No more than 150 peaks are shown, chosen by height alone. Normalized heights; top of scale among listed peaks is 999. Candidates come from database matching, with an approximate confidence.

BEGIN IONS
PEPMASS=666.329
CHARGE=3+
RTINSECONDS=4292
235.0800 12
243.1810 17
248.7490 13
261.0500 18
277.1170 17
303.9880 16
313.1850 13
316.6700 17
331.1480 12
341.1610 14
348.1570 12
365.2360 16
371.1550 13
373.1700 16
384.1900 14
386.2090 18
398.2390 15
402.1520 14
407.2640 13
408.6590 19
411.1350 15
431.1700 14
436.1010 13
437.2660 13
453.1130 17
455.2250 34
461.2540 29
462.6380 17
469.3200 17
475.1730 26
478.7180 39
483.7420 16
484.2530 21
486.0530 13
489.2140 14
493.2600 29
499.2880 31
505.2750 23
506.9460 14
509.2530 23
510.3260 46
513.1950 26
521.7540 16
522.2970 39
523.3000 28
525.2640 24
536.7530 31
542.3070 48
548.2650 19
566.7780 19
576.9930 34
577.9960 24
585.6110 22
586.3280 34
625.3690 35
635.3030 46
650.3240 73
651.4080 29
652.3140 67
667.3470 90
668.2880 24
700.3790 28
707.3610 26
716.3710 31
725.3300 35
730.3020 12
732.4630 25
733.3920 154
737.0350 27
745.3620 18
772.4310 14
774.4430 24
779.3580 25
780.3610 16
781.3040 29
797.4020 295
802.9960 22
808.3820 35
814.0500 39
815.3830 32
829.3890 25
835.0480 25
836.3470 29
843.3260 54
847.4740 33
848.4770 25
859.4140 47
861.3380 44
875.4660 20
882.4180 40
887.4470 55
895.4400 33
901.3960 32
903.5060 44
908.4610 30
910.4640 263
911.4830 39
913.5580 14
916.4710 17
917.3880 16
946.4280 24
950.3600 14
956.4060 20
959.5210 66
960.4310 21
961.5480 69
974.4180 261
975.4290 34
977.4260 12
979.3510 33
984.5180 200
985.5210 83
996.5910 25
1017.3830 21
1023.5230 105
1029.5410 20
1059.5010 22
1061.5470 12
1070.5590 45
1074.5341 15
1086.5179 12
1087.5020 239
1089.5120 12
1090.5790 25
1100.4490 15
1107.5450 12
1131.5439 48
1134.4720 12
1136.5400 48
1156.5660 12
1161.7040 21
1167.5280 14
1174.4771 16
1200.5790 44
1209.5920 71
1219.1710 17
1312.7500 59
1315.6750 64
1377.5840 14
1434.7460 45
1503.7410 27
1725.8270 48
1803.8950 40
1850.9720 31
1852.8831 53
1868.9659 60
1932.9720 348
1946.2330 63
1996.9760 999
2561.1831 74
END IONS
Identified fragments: y5 650.3240, y6 797.4020, y7 910.4640, y14 1725.8270, b7 861.3380, b7++ 431.1700, b8 974.4180, b9 1087.5020, b10 1200.5790, y5-CH4SO 586.3280, y6-CH4SO 733.3920, b7-H2O 843.3260, b8-H2O 956.4060, b8-H2O++ 478.7180, a8 946.4280, a9 1059.5010, prec 1996.9760, b8 13C 975.4290
Proposed sequence: DRPM(ox)EESLLLFEAM(ox)RK (good)
Mods: oxidation on M4 and oxidation on M14; Elemental formula: C85H141N23O28S2; Theoretical neutral mass: 1995.9758 Da; Intensity explained: 39%; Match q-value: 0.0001; Precursor neutral mass: 1995.965 Da

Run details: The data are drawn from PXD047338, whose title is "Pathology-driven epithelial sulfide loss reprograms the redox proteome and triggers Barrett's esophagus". The sample was prepared from Homo sapiens. The study examines protein persulfidation and total proteome changes in esophageal epithelium across healthy squamous, reflux-exposed (GERD) and metaplastic (Barrett's esophagus) tissue from patients. Experimental models altering hydrogen sulfide levels are also used. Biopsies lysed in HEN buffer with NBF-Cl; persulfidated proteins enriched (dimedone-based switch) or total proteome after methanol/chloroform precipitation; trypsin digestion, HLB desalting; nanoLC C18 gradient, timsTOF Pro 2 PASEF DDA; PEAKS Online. Conditions of this sample: material: esophageal biopsy. The peptides result from digestion with trypsin. Instrument of acquisition: timsTOF Pro 2.